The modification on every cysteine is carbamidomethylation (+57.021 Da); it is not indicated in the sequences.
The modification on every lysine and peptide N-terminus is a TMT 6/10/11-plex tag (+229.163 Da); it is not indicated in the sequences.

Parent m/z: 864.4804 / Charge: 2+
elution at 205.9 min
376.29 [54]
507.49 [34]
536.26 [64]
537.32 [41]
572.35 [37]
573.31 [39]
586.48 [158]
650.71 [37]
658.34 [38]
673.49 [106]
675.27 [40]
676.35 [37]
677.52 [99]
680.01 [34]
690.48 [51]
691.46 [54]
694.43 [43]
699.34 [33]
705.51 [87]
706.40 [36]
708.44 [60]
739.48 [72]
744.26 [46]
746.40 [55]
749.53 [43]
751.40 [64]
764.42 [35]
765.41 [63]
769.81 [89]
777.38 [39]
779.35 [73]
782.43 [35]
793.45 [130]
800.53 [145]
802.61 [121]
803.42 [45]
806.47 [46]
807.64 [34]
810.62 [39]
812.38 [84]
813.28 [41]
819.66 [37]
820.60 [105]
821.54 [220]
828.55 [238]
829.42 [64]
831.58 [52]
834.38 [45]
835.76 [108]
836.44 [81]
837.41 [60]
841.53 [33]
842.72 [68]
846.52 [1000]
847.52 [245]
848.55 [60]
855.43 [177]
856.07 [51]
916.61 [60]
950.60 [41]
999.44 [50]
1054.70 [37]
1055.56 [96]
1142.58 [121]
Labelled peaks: 376.29 is y1 +K | 586.48 is y3 +LP | 673.49 is y4 +S | 1054.70 is y7 +FFS | 821.54 is b5 | 1055.56 is b7 +FS | 1142.58 is b8 +S | 950.60 is b6-H2O | 793.45 is a5 | 855.43 is precursor-H2O++
Rank 1: WGNSFFSSLPK
Reliability: 90%
Mods: only the fixed ones
Theoretical neutral mass: 1726.9448 Da
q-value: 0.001
Protein match: Truncated intelectin 3 (Itln3, D9J348)
Species: Mus musculus
Measured neutral mass: 1726.946 Da

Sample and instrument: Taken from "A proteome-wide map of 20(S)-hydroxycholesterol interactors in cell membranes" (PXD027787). Material from Mus musculus was analysed. Experimental condition: strain: NIH3T3; material: cell lysate; extract: biotinylated 20(S)-hydroxycholesterol probe pulldown; method: TMT6plex labelling, real-time search. Cleavage enzyme: trypsin. Ions fragmented via CID. Fragment masses are of low resolution, good to about 0.5 m/z.